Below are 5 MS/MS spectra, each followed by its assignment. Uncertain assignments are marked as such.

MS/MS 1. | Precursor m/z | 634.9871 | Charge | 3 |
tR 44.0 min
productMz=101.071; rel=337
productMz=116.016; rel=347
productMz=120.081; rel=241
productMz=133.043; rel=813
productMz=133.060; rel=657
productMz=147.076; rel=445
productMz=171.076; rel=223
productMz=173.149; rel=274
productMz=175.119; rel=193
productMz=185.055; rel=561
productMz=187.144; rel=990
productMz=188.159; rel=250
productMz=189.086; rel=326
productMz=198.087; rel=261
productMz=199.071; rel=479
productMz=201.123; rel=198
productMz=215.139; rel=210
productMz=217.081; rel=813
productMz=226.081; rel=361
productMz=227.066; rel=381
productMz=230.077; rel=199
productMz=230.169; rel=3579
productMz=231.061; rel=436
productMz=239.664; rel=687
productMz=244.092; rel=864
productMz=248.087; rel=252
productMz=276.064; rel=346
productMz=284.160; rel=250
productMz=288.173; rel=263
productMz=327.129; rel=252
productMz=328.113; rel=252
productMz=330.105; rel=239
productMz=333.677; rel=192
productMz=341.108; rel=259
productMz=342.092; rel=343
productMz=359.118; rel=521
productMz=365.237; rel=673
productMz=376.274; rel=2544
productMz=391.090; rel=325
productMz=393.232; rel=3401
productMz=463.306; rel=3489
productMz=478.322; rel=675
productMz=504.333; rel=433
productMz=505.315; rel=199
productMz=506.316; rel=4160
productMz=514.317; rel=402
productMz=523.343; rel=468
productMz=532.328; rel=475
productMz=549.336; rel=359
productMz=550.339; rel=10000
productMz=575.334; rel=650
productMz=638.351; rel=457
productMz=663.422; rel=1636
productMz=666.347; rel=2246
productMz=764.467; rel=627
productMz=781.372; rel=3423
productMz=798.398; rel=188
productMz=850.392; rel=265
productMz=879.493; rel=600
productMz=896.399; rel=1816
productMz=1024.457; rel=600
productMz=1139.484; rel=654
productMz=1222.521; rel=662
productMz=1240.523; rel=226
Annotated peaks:
| m/z | ion |
|---|---|
| 376.274 | y1+ +K(+229.16) |
| 463.306 | y2+ +S |
| 550.339 | y3+ +S |
| 663.422 | y4+ +I |
| 764.467 | y5+ +T |
| 879.493 | y6+ +D |
| 393.232 | b1+ +(+229.16)-Y |
| 506.316 | b2+ +I |
| 666.347 | b3+ +C(+57.02) |
| 781.372 | b4+ +D |
| 896.399 | b5+ +N(+0.98) |
| 1024.457 | b6+ +Q |
| 1139.484 | b7+ +D |
| 1240.523 | b8+ +T |
| 532.328 | y3-H2O+ |
| 1222.521 | b8-H2O+ |
| 365.237 | a1+ |
| 478.322 | a2+ |
| 638.351 | a3+ |
| 187.144 | int(TI-CO) |
| 189.086 | int(DT-CO) |
| 199.071 | int(DT-H2O) |
| 201.123 | int(IS) |
| 215.139 | int(TI) |
| 217.081 | int(DT) |
| 231.061 | int(DN(+0.98)) |
| 244.092 | int(N(+0.98)Q) |
| 276.064 | int(C(+57.02)D) |
| 359.118 | int(DN(+0.98)Q) |
| 391.090 | int(C(+57.02)DN(+0.98)) |
| 101.071 | imm(Q) |
| 133.043 | imm(C(cam)) |
| 230.169 | intact tag |
Peptide call: (+229.16)-YIC(+57.02)DN(+0.98)QDTISSK(+229.16)
Match probability: 0.98
Calculated monoisotopic mass: 1901.9446 Da; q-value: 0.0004; Observed mass: 1901.939 Da

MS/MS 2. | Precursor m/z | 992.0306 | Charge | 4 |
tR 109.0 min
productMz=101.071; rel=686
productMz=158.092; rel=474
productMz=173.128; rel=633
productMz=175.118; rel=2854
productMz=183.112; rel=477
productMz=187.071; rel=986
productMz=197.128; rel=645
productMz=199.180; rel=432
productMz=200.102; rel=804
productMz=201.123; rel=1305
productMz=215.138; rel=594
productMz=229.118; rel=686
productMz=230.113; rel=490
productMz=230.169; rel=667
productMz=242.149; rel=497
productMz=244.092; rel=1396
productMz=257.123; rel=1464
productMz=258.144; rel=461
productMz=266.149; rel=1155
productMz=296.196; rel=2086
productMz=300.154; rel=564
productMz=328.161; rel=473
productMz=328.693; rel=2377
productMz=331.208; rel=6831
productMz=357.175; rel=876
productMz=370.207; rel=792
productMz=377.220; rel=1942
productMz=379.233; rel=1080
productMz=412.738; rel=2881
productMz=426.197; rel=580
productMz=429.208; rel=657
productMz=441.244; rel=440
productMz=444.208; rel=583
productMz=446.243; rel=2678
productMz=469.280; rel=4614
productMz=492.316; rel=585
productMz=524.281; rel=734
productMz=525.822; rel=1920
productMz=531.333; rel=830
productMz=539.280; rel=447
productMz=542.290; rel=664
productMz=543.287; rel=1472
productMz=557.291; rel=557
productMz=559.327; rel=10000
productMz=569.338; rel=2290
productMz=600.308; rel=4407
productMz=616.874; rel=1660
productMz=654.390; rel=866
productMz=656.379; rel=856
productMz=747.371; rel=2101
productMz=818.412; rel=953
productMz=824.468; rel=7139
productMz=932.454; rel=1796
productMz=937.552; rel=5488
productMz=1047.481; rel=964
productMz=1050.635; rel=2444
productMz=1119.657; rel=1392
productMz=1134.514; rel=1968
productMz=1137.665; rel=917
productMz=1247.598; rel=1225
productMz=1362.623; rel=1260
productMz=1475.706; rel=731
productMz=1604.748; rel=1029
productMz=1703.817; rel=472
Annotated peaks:
| m/z | ion |
|---|---|
| 175.118 | y1+ +R |
| 331.208 | y3+ +GV |
| 543.287 | y5+ +PD |
| 600.308 | y6+ +G |
| 747.371 | y7+ +F |
| 818.412 | y8+ +A |
| 932.454 | y9+ +N |
| 1047.481 | y10+ +D |
| 1134.514 | y11+ +S |
| 1247.598 | y12+ +L |
| 1362.623 | y13+ +D |
| 1475.706 | y14+ +L |
| 1604.748 | y15+ +E |
| 1703.817 | y16+ +V |
| 446.243 | b2+ +(+229.16)-SE |
| 559.327 | b3+ +I |
| 656.379 | b4+ +P |
| 824.468 | b6+ +PA |
| 937.552 | b7+ +L |
| 1050.635 | b8+ +I |
| 1137.665 | b9+ +S |
| 158.092 | y1-NH3+ |
| 429.208 | y4-NH3+ |
| 1119.657 | b9-H2O+ |
| 531.333 | a3+ |
| 173.128 | int(IS-CO) |
| 183.112 | int(IS-H2O) |
| 187.071 | int(GE) |
| 197.128 | int(IT-H2O) |
| 200.102 | int(AQ) |
| 201.123 | int(IS) |
| 215.138 | int(IT) |
| 229.118 | int(VE) |
| 230.113 | int(TAG) |
| 242.149 | int(QL) |
| 244.092 | int(GEG) |
| 257.123 | int(GAQ) |
| 258.144 | int(SLG) |
| 266.149 | int(PPA) |
| 300.154 | int(LGE) |
| 328.161 | int(AGAQ) |
| 357.175 | int(LGEG) |
| 370.207 | int(GAQL) |
| 379.233 | int(IPPA) |
| 492.316 | int(PPALI) |
| 101.071 | imm(Q) |
| 230.169 | intact tag |
Peptide call: (+229.16)-SEIPPALISLGEGLITAGAQLVELDLSDNAFGPDGVR picked at isotope +1
Match probability: 0.98
Calculated monoisotopic mass: 3963.1044 Da; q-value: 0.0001; Observed mass: 3964.093 Da (M+1 peak)

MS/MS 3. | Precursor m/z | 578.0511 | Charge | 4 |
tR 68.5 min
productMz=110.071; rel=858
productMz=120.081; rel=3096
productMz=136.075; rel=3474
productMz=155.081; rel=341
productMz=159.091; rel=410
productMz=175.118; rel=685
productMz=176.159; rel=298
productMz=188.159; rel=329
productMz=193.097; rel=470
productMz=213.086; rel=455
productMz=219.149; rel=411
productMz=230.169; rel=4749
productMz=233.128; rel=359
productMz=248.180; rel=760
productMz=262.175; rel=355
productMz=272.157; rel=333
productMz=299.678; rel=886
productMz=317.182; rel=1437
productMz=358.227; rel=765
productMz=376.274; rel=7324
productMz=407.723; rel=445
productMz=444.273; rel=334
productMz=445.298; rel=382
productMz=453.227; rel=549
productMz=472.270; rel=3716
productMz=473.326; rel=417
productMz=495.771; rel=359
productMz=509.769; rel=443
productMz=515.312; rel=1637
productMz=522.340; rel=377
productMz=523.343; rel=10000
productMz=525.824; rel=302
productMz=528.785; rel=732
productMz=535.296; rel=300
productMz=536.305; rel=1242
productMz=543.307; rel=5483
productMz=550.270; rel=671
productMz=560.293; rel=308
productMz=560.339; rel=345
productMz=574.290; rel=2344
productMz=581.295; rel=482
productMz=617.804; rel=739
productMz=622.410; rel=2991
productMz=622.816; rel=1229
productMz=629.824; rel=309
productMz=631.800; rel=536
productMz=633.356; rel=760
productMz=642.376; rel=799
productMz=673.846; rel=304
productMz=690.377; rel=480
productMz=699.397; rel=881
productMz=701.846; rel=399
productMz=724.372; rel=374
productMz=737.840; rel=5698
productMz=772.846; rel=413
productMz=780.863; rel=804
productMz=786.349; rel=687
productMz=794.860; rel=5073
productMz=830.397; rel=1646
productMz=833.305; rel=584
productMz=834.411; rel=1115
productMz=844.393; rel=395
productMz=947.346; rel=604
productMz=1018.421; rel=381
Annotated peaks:
| m/z | ion |
|---|---|
| 376.274 | y1+ +K(+229.16) |
| 523.343 | y2+ +F |
| 262.175 | y2++ |
| 622.410 | y3+ +V |
| 535.296 | y7++ |
| 673.846 | y9++ +NY |
| 724.372 | y10++ +T |
| 834.411 | y12++ +GY |
| 358.227 | b2+ +(+229.16)-GA |
| 472.270 | b3+ +N |
| 543.307 | b4+ +A |
| 642.376 | b5+ +V |
| 699.397 | b6+ +G |
| 444.273 | a3+ |
| 515.312 | a4+ |
| 120.081 | imm(F) |
| 136.075 | imm(Y) |
| 230.169 | intact tag |
Peptide call: (+229.16)-GANAVGYTNYPDNVVFK(+229.16) plus a sodium ion in place of a proton (+21.982 Da), site not determined
Match probability: 0.90
Observed mass: 2308.175 Da

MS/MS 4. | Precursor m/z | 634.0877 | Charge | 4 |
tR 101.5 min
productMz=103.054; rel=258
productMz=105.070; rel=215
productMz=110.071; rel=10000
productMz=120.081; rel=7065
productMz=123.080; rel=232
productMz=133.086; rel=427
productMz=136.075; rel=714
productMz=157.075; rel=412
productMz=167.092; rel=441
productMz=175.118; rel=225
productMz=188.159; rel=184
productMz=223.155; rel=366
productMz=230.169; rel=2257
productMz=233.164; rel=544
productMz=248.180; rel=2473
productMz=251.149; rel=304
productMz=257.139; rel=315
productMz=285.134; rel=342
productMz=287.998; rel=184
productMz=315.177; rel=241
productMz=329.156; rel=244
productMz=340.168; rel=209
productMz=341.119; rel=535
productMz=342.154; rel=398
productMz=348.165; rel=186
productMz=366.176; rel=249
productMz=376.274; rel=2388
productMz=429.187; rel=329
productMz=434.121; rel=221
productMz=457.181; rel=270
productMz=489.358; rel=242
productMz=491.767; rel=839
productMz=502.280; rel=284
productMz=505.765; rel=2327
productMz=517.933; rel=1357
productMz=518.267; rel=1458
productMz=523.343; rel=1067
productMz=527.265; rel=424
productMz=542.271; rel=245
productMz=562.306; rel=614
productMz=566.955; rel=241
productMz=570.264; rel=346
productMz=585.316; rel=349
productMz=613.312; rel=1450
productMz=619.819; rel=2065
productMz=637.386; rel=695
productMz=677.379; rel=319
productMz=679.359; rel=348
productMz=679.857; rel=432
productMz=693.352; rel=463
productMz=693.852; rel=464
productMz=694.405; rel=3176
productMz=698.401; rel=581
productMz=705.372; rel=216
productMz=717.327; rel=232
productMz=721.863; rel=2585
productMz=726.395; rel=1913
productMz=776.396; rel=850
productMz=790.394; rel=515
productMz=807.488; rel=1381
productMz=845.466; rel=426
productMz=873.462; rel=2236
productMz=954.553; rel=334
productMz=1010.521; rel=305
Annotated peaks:
| m/z | ion |
|---|---|
| 376.274 | y1+ +K(+229.16) |
| 523.343 | y2+ +F |
| 637.386 | y3+ +N |
| 694.405 | y4+ +G |
| 807.488 | y5+ +L |
| 954.553 | y6+ +F |
| 613.312 | b4+ |
| 726.395 | b5+ +L |
| 873.462 | b6+ +F |
| 1010.521 | b7+ +H |
| 505.765 | b7++ |
| 562.306 | b8++ +I |
| 619.819 | b9++ +D |
| 693.352 | b10++ +F |
| 721.863 | b11++ +G |
| 790.394 | b12++ +H |
| 527.265 | b12+++ |
| 677.379 | y4-NH3+ |
| 585.316 | a4+ |
| 698.401 | a5+ |
| 845.466 | a6+ |
| 223.155 | int(HI-CO) |
| 251.149 | int(HI) |
| 257.139 | int(FH-CO) |
| 285.134 | int(FH) |
| 342.154 | int(FGH) |
| 366.176 | int(HID) |
| 457.181 | int(DFGH) |
| 110.071 | imm(H) |
| 120.081 | imm(F) |
| 230.169 | intact tag |
| 693.852 | b10++ isotope |
Peptide call: (+229.16)-ES(-18.01)GQLFHIDFGHFLGNFK(+229.16)
Match probability: 0.75
Alternatives: (+229.16)-E(-18.01)SGQLFHIDFGHFLGNFK(+229.16) (confidence 0.15)
The site of the modification is ambiguous.
Observed mass: 2532.322 Da

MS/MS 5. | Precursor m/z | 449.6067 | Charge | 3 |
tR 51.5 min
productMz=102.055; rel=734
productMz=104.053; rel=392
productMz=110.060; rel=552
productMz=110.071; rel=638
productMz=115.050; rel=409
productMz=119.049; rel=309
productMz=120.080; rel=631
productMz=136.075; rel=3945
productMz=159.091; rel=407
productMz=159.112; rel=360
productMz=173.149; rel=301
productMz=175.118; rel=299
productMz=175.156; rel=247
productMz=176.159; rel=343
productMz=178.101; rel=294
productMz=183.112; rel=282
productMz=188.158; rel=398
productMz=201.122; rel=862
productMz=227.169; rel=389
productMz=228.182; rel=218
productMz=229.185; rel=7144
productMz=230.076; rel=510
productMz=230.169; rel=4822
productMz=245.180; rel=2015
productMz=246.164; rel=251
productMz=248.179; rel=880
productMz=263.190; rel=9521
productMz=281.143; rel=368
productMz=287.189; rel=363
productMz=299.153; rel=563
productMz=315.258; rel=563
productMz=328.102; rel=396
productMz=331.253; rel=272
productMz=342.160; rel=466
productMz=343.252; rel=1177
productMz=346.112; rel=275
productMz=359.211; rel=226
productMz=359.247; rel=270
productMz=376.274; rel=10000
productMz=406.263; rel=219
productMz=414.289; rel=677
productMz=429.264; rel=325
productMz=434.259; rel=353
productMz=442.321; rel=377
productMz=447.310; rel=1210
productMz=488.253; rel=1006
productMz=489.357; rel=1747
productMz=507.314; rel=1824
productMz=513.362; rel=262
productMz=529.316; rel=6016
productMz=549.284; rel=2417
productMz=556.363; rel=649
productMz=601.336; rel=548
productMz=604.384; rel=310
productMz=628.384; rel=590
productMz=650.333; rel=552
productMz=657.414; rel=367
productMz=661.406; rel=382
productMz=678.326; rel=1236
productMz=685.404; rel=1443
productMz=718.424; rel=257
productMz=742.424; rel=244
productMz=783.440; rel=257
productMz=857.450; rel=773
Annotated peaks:
| m/z | ion |
|---|---|
| 376.274 | y1+ +K(+229.16) |
| 489.357 | y2+ +L |
| 245.180 | y2++ |
| 604.384 | y3+ +D |
| 661.406 | y4+ +G |
| 718.424 | y5+ +G |
| 343.252 | b1+ +(+229.16)-L |
| 414.289 | b2+ +A |
| 529.316 | b3+ +D |
| 628.384 | b4+ +V |
| 685.404 | b5+ +G |
| 742.424 | b6+ +G |
| 857.450 | b7+ +D |
| 359.247 | y1-NH3+ |
| 315.258 | a1+ |
| 657.414 | a5+ |
| 230.076 | int(GGD) |
| 230.169 | intact tag |
Peptide call: (+229.16)-LADVGGDLK(+229.16) picked at isotope +1
Match probability: 0.99
Calculated monoisotopic mass: 1344.8019 Da; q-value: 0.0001; Observed mass: 1345.798 Da (M+1 peak)

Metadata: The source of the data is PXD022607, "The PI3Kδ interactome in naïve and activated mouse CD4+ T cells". Source species: Mus musculus. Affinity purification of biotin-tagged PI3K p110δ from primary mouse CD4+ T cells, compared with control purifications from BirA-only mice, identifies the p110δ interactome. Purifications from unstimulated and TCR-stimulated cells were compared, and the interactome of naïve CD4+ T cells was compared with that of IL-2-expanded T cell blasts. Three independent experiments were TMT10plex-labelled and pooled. Sample conditions: material: CD4+ T cell blasts; extract: streptavidin affinity purification; mixed: p110δ-AviTag vs control pull-down, unstimulated vs TCR-stimulated. The protease here was trypsin. The spectra come from Q Exactive Plus, and fragmentation was by HCD.